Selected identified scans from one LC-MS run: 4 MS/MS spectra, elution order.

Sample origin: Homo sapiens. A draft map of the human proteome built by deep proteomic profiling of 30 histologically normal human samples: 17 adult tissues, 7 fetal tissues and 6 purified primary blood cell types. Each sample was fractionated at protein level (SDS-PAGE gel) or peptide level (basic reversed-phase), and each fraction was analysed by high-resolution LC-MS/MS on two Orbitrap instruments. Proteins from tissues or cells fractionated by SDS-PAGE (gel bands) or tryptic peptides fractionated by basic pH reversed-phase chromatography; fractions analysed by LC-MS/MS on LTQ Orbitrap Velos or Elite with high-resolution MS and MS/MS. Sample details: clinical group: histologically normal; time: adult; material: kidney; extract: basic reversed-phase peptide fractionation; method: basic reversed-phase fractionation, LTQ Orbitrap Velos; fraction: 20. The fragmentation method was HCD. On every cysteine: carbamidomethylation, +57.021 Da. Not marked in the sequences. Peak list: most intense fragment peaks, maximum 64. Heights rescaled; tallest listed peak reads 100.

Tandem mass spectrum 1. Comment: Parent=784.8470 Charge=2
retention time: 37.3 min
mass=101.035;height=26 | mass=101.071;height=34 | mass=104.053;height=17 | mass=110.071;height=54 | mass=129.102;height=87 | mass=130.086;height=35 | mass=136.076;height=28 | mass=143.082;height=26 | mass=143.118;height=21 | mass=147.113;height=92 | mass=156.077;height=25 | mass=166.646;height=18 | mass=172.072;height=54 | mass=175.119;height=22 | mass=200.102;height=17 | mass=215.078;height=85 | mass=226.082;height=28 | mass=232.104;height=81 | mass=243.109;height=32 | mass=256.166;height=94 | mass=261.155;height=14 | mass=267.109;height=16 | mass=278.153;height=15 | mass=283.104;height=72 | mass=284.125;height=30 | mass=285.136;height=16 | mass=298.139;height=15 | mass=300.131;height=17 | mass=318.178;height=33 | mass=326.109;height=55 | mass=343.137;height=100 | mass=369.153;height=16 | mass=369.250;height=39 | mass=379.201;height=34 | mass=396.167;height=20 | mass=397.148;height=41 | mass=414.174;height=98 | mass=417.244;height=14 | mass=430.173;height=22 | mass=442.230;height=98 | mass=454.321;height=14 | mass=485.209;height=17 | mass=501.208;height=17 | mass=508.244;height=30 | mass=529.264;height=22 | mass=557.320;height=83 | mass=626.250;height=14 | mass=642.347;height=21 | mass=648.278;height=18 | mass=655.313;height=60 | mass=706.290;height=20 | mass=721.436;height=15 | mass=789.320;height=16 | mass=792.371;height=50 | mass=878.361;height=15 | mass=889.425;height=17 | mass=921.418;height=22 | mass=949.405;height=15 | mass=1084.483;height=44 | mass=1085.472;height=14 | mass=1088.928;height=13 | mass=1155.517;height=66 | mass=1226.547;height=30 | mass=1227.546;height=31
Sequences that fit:
* (carb)-GNQAAYEHFETMK [0.99]
Molecular formula: C67H97N19O23S; Explained intensity: 58%; Protein's organism: Homo sapiens; Neutral mass: 1567.679 Da
Fragment ions:
  147.113 y1
  278.153 y2
  379.201 y3
  508.244 y4
  655.313 y5
  792.371 y6
  921.418 y7
  1084.483 y8
  1155.517 y9
  1226.547 y10
  101.035 b1
  215.078 b2
  343.137 b3
  414.174 b4
  485.209 b5
  648.278 b6
  129.102 y1-H2O
  130.086 y1-NH3
  326.109 b3-NH3
  396.167 b4-H2O
  397.148 b4-NH3
  143.082 int. AA
  200.102 int. QA
  243.109 int. NQ
  267.109 int. EH
  285.136 int. HF
  430.173 int. YEH
  501.208 int. AYEH
  101.071 immonium Q
  104.053 immonium M
  110.071 immonium H
  136.076 immonium Y
  1227.546 y10 iso1

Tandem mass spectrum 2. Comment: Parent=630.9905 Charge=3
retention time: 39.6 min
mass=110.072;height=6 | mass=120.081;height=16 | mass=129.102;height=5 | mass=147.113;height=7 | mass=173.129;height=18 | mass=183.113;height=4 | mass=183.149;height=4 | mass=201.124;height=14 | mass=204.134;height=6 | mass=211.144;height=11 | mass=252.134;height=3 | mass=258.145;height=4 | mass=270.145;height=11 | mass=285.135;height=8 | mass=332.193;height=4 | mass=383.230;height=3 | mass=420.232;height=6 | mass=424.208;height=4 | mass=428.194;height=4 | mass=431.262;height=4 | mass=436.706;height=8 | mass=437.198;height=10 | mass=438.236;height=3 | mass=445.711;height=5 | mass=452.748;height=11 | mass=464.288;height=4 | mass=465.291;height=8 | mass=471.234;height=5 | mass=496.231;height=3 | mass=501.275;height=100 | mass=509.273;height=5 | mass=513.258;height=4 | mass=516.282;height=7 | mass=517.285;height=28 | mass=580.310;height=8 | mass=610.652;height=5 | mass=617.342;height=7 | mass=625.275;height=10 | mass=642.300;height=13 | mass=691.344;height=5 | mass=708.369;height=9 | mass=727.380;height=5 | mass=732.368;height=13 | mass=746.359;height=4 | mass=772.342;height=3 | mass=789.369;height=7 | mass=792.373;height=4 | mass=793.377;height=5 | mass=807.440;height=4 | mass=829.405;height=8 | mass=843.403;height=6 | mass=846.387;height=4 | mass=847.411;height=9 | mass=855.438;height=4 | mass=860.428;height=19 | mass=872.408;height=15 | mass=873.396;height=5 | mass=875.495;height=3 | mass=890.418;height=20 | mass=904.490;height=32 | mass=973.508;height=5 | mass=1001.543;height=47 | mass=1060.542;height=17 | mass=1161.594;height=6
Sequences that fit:
* (carb)-HFGKEFTPPVQAAYQK [0.95]
Molecular formula: C88H127N23O24; Explained intensity: 57%; Protein's organism: Homo sapiens; Neutral mass: 1889.950 Da
Fragment ions:
  147.113 y1
  438.236 y3
  509.273 y4
  580.310 y5
  708.369 y6
  807.440 y7
  904.490 y8
  452.748 y8^2
  1001.543 y9
  501.275 y9^2
  513.258 b4
  642.300 b5
  789.369 b6
  890.418 b7
  445.711 b7^2
  129.102 y1-H2O
  258.145 y2-NH3
  691.344 y6-NH3
  496.231 b4-NH3
  625.275 b5-NH3
  772.342 b6-NH3
  872.408 b7-H2O
  873.396 b7-NH3
  436.706 b7-H2O^2
  437.198 b7-NH3^2
  110.072 immonium H
  120.081 immonium F

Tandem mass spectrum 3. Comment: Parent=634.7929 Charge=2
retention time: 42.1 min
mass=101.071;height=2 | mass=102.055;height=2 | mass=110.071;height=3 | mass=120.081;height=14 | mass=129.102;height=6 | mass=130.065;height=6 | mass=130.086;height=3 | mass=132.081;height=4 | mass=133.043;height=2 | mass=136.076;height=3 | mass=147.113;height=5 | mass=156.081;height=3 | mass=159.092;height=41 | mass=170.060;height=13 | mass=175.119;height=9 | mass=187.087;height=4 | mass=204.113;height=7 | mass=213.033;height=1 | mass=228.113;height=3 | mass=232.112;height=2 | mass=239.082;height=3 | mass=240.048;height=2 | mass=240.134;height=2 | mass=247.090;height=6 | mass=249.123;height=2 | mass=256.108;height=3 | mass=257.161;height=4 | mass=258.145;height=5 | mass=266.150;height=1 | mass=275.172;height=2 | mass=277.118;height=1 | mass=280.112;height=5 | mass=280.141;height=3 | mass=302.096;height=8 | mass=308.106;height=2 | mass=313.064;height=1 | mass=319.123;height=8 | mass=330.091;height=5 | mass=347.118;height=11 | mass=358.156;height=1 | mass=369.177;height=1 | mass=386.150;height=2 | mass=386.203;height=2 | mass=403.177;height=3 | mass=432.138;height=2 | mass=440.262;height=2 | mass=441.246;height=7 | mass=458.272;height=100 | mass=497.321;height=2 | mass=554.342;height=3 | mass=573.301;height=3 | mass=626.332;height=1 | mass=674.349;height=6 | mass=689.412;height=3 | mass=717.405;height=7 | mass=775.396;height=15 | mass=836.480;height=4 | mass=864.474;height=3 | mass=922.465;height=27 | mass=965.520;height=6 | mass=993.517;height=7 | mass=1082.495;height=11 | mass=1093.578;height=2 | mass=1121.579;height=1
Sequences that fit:
* WCFTTDPSVR [0.99]
Molecular formula: C56H81N15O17S; Explained intensity: 63%; Protein's organism: Homo sapiens; Neutral mass: 1267.571 Da
Fragment ions:
  175.119 y1
  458.272 y4
  573.301 y5
  674.349 y6
  775.396 y7
  922.465 y8
  1082.495 y9
  347.118 b2
  257.161 y2-NH3
  440.262 y4-H2O
  441.246 y4-NH3
  319.123 a2
  249.123 int. FT
  280.112 int. CF-CO
  308.106 int. CF
  120.081 immonium F
  133.043 immonium C(cam)
  159.092 immonium W

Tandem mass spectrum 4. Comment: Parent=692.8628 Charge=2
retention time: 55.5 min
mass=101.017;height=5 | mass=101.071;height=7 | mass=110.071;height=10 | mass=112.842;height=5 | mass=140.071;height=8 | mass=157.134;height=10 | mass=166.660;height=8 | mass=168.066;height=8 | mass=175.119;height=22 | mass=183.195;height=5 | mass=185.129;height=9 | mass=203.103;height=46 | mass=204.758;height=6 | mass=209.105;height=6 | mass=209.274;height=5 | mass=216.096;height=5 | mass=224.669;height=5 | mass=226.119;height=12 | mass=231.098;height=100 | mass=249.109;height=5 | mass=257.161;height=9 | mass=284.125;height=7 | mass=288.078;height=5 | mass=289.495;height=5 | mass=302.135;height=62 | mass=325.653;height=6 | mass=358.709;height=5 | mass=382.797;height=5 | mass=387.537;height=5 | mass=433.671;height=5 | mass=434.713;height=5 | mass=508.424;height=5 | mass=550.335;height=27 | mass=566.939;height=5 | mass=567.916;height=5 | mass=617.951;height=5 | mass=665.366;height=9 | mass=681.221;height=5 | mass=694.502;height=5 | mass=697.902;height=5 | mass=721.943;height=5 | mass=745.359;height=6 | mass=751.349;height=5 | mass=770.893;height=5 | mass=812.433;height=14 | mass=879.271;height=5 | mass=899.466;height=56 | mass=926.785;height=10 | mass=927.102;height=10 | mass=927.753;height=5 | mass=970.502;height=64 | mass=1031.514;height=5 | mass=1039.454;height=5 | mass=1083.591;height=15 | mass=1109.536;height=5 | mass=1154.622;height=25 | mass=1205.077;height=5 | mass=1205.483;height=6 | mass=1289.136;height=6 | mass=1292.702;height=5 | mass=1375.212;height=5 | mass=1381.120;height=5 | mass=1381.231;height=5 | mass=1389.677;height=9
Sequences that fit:
* TEALASFDYIVR [0.99]
Molecular formula: C63H97N15O20; Explained intensity: 62%; Protein's organism: Homo sapiens; Neutral mass: 1383.711 Da
Fragment ions:
  175.119 y1
  550.335 y4
  665.366 y5
  812.433 y6
  899.466 y7
  970.502 y8
  1083.591 y9
  1154.622 y10
  231.098 b2
  302.135 b3
  257.161 y2-NH3
  284.125 b3-H2O
  203.103 a2
  157.134 int. AL-CO
  185.129 int. AL